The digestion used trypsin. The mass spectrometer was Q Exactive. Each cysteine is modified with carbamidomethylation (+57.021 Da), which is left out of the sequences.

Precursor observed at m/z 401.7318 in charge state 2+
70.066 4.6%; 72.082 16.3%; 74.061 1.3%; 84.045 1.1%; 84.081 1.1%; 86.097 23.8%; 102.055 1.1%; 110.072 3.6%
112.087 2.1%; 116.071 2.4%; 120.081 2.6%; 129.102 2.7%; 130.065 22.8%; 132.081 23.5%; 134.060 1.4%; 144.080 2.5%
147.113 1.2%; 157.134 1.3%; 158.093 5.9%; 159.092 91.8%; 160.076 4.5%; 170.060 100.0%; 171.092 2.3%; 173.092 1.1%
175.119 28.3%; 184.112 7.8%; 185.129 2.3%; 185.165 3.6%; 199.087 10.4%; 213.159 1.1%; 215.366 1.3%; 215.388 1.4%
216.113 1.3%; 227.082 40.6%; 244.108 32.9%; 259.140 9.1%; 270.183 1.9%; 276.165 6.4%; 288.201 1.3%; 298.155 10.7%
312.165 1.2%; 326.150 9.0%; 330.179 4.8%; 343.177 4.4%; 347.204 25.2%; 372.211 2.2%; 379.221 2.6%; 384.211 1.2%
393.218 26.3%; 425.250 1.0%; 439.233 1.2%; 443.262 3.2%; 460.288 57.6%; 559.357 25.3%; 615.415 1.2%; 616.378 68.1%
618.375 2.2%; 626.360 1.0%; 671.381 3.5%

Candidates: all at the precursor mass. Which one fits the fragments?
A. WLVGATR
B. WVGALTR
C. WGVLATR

The answer is C. b and y ions with a match: 4 for A, 5 for B and 8 for C.

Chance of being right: 99%
Assignments:
y1 175.119
y2 276.165
y3 347.204
y4 460.288
y5 559.357
y6 616.378
b2 244.108
b3 343.177
y1-NH3 158.093
y2-NH3 259.140
y3-NH3 330.179
y4-NH3 443.262
a2 216.113
parent-NH3++ 393.218
int. LA-CO 157.134
int. AT 173.092
int. LA 185.129
int. VL-CO 185.165
int. VL 213.159
int. GVL 270.183
immonium V 72.082
immonium T 74.061
immonium L/I 86.097
immonium R-NH3 112.087
immonium W 159.092